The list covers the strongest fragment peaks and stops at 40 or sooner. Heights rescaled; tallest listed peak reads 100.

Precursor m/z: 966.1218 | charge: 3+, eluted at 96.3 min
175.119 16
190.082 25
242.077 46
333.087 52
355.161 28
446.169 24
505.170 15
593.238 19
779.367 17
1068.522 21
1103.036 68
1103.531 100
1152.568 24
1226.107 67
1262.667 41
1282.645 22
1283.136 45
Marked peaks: 1103.531 [y20^2+ isotope], 1103.036 [y20^2+], 1226.107 [y22^2+], 333.087 [b2], 1283.136 [y23^2+ isotope], 1262.667 [y12], 446.169 [b3], 1152.568 [y21^2+], 1282.645 [y23^2+], 593.238 [b4], 175.119 [y1]
Peptide: [+57.0215]-DC[+57.0215]IFVAWDRPDSDGGSPITGYLIER
Conf.: 30%
Other candidates: D[+57.0215]C[+57.0215]IFVAWDRPDSDGGSPITGYLIER, 10%; something else, 60%
The fragments leave the site open.
Precursor neutral mass: 2895.344 Da

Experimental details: The sample was obtained from Mus musculus. Recorded for this sample: material: soleus muscle fiber sarcoplasm, laser-microdissected; extract: tryptic digest. The peptides result from digestion with trypsin. MS instrument: Q Exactive.